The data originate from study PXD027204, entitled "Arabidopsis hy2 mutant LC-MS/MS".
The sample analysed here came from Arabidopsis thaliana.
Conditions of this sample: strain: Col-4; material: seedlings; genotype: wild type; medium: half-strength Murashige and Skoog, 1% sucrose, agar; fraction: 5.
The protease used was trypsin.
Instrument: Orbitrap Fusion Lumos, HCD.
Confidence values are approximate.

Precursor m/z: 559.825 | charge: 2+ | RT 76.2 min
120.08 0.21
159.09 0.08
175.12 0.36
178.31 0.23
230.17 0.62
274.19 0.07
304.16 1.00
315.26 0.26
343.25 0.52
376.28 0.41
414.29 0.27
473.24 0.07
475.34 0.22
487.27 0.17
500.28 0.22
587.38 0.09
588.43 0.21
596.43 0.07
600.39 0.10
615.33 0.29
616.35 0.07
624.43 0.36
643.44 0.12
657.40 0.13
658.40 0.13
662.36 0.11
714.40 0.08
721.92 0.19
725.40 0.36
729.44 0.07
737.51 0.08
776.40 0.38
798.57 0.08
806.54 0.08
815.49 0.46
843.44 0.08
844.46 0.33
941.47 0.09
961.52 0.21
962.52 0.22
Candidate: [TMT6plex]-LPFIDER [likely, 80%]
Explained peaks:
- 120.08: immonium F
- 175.12: y1
- 230.17: cleaved tag
- 304.16: y2
- 315.26: a1
- 343.25: b1
- 473.24: int. PFID
- 587.38: b3
- 776.40: y6
- 815.49: b5